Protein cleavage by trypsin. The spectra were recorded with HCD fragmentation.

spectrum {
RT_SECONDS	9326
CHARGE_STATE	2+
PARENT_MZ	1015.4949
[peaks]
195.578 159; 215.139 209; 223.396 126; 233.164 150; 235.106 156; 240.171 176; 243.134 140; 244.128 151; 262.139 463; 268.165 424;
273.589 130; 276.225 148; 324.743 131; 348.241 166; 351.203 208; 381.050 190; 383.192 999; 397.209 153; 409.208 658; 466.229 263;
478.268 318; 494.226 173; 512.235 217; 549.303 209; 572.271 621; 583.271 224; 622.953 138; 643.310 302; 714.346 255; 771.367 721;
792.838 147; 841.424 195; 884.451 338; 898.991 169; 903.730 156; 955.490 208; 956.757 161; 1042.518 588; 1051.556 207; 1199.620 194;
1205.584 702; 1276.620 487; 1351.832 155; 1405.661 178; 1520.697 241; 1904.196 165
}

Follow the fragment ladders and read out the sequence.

Taking the precursor at m/z 1015.4949 with its charge of 2+, we get a neutral mass of 2028.975 Da.

y ladder, read from the C-terminal end, beginning with water plus a proton (19.018):
y2 262.139: +243.121 = perhaps D + K, or R + S (order unknown)
y3 409.208: +147.069 = F
y4 572.271: +163.063 = Y
y5 643.310: +71.039 = A
y6 714.346: +71.036 = A
y7 771.367: +57.021 = G
y8 884.451: +113.084 = L/I
y9 955.490: +71.039 = A
y10 1042.518: +87.028 = S
y11 1205.584: +163.066 = Y
y12 1276.620: +71.036 = A
y13 1405.661: +129.041 = E
y14 1520.697: +115.036 = D
Step from the last y ion to MH+: 509.29 = a stretch of undetermined residues

b ions, from the N-terminus, starting at a proton (1.007):
b2 243.134: +242.127 = perhaps E + L/I, or K + N (order unknown)
b4 397.209: +154.075 = perhaps G + P (order unknown)

Given the precursor mass, the b ion at 397.209 and the y ion at 1520.697 break bonds that are 113.08 apart: L/I

What the steps support is [242.127][154.075]LDEAYSALGAAYF[243.121]; they leave the rest open. I and L are not distinguished.

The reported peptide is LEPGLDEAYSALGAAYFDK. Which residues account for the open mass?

242.127 = LE (calculated 242.127)
154.075 = PG (calculated 154.074)
243.121 = DK (calculated 243.122)
Whole peptide: calculated 2028.968 Da, measured 2028.975.

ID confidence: 0.99
Assignments: a(2) = 215.139, internal-AY = 235.106, b(2) = 243.134, y(2)-H2O = 244.128, y(2) = 262.139, internal-PGL = 268.165, internal-PGLD = 383.192, b(4) = 397.209, y(3) = 409.208, internal-PGLDE = 512.235, y(4) = 572.271, internal-PGLDEA = 583.271, y(5) = 643.310, y(6) = 714.346, y(7) = 771.367, y(8) = 884.451, y(9) = 955.490, y(10) = 1042.518, y(11) = 1205.584, y(12) = 1276.620, y(13) = 1405.661, y(14) = 1520.697